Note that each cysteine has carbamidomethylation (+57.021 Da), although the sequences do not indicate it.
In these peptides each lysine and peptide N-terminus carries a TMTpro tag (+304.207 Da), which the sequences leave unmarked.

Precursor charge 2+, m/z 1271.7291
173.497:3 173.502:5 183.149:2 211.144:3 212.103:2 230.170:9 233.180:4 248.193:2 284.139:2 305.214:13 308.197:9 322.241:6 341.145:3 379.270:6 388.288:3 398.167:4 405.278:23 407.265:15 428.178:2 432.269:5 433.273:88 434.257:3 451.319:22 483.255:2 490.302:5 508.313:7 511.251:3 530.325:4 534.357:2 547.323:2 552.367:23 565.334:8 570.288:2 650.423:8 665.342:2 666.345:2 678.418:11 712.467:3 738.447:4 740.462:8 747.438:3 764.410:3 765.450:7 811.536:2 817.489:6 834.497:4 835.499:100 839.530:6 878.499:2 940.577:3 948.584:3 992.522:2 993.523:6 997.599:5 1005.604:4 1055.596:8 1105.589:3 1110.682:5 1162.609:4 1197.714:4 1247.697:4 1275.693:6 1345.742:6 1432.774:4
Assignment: QPPLVTGISPNEGIPWTK
Certainty: confident, 99%
Monoisotopic mass: 2541.4452 Da
Precursor error: -0.6 ppm
Matched intensity: 77%
Protein match: Exocyst complex component 2 (Exoc2, O54921)
Location: 6-23
Organism: Rattus norvegicus
Precursor neutral mass: 2541.444 Da
Order not fixed by the main ion series: P3-L4, P10-E12
Interpreted peaks:
* 183.149 = internal PL-CO
* 211.144 = internal PL
* 212.103 = internal PN
* 284.139 = internal PW
* 305.214 = tag ion
* 308.197 = internal PPL
* 341.145 = internal PNE
* 398.167 = internal PNEG
* 405.278 = a1
* 407.265 = internal PPLV
* 428.178 = internal SPNE
* 433.273 = b1
* 451.319 = y1
* 508.313 = internal PPLVT
* 511.251 = internal PNEGI
* 530.325 = b2
* 534.357 = y2-H2O
* 552.367 = y2
* 565.334 = internal PPLVTG
* 712.467 = a4
* 738.447 = y3
* 740.462 = b4
* 811.536 = a5
* 817.489 = y4-H2O
* 835.499 = y4
* 839.530 = b5
* 940.577 = b6
* 948.584 = y5
* 997.599 = b7
* 1005.604 = y6
* 1055.596 = y17++
* 1110.682 = b8
* 1197.714 = b9
* 1345.742 = y9
* 1432.774 = y10

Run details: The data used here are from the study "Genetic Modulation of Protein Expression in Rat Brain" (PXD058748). Sample from Rattus norvegicus. Protease used: trypsin. Spectra were acquired by HCD fragmentation; the instrument was Orbitrap Fusion.